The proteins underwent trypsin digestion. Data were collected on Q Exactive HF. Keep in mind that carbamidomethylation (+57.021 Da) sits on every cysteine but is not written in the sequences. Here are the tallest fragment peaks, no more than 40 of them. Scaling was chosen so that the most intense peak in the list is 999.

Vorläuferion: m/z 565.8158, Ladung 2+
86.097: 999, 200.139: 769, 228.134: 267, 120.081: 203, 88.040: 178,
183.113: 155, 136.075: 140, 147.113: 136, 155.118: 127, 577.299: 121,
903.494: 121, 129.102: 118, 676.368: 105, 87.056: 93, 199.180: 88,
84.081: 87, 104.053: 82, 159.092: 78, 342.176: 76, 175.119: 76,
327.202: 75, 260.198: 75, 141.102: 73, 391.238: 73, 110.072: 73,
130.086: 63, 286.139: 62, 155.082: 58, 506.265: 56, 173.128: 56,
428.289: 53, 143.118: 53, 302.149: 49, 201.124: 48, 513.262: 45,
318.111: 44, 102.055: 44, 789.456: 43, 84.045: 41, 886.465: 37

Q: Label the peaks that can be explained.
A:
| m/z | ion |
|---|---|
| 84.081 | immonium K-NH3 |
| 86.097 | immonium L/I |
| 87.056 | a1 |
| 88.040 | immonium D |
| 104.053 | immonium M |
| 129.102 | y1-H2O |
| 130.086 | y1-NH3 |
| 147.113 | y1 |
| 200.139 | a2 |
| 228.134 | b2 |
| 260.198 | y2 |
| 286.139 | int. VAD |
| 318.111 | int. ADM |
| 327.202 | int. NLV |
| 342.176 | b3 |
| 391.238 | y3 |
| 506.265 | y4 |
| 577.299 | y5 |
| 676.368 | y6 |
| 789.456 | y7 |
| 886.465 | y8-NH3 |
| 903.494 | y8 |

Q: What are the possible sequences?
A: NINLVADMLK
Chance of being right: 0.99

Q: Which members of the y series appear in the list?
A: y1, y2, y3, y4, y5, y6, y7 and y8.

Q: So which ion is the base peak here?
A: The identity of the m/z 86.097 peak is immonium L/I: the immonium ion of leucine or isoleucine.

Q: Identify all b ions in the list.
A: b2 and b3.

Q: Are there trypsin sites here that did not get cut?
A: Zero.